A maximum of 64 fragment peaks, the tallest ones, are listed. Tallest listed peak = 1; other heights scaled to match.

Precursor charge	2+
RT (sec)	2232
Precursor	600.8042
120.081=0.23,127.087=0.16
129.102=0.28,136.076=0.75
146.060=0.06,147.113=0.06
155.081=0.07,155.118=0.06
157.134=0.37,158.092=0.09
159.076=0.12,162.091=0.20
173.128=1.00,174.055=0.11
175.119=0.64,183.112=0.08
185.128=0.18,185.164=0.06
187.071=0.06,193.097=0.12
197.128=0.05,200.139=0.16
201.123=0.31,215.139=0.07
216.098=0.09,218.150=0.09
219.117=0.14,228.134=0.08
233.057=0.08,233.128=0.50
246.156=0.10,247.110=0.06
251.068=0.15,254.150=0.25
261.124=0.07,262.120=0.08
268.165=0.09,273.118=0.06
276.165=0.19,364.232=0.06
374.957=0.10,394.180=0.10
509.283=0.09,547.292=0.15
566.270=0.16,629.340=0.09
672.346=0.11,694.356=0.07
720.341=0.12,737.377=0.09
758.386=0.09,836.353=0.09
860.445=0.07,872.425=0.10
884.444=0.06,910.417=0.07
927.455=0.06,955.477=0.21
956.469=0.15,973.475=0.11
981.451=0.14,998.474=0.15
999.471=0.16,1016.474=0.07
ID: ALTNEYYK[Carbamyl]R, 80%; [Carbamyl]-ALTNEYYKR, 5%; something unlisted, 15%
Source protein: Poly [ADP-ribose] polymerase (PTSG_06805, F2UEV0)
Residues: 544-552
Precursor neutral mass: 1199.594 Da
Fragment annotation (top candidate):
y1: 175.12
y3: 509.28
y4: 672.35
y7: 1016.47
b2: 185.13
y1-NH3: 158.09
y7-H2O: 998.47
b3-H2O: 268.17
a2: 157.13
immonium Y: 136.08
y7-H2O iso1: 999.47

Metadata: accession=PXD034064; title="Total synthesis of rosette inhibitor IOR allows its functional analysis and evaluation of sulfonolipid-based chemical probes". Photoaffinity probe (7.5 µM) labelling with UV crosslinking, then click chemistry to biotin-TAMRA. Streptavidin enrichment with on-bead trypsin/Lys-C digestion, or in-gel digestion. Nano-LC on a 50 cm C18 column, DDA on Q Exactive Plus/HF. Proteins were digested with trypsin.